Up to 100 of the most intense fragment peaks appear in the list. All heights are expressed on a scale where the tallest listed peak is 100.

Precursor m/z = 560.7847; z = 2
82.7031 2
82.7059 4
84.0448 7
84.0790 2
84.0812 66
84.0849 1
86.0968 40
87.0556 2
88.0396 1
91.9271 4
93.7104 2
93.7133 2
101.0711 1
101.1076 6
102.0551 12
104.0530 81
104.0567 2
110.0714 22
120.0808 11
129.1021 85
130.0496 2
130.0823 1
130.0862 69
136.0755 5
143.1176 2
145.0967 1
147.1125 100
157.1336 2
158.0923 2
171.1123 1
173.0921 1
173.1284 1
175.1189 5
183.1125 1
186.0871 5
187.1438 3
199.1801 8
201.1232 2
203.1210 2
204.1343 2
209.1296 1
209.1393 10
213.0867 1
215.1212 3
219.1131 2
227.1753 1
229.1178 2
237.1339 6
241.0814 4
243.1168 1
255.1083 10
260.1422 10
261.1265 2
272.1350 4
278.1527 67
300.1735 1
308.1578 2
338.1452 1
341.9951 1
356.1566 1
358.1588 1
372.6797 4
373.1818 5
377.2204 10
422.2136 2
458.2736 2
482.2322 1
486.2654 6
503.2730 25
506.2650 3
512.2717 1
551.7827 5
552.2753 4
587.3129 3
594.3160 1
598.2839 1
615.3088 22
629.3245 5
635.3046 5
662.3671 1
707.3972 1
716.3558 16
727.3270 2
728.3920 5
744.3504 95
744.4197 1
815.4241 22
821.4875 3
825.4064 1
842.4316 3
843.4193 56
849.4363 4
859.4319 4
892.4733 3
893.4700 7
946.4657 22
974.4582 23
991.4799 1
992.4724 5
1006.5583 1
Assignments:
147.1125 y1+
744.3504 b6+
129.1021 y1-H2O+
104.0530 imm M
130.0862 y1-NH3+
278.1527 y2+
84.0812 imm K-NH3
843.4193 b7+
86.0968 imm L/I
503.2730 y8++
974.4582 b8+
615.3088 b5+
815.4241 a7+
946.4657 a8+
716.3558 a6+
102.0551 imm E
377.2204 y3+
260.1422 y2-H2O+
255.1083 b2-NH3+
84.0448 imm E-H2O
101.1076 imm K
486.2654 b4+
373.1818 b3+
551.7827 precursor-H2O++
635.3046 y5+
552.2753 precursor-NH3++
272.1350 b2+
849.4363 y7+
372.6797 b6++
506.2650 y4+
587.3129 a5+
458.2736 a4+
308.1578 b5++
261.1265 y2-NH3+
201.1232 int EV-CO
422.2136 b7++
727.3270 b6-NH3+
229.1178 int EV
356.1566 b3-NH3+
825.4064 b7-H2O+
598.2839 b5-NH3+
88.0396 a1+
358.1588 int EEV
Rank 1: DRTIEEVMK
Conf.: very strong, 99%
Mods: none
Formula: C46H81N13O17S
Calculated monoisotopic mass: 1119.5594 Da
Mass error: -4.1 ppm
Explained intensity: 84%
Bond coverage: 8 of 8
Taxon: Acetivibrio thermocellus

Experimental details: enzyme=trypsin. Instrument = Q Exactive; fragmentation = HCD.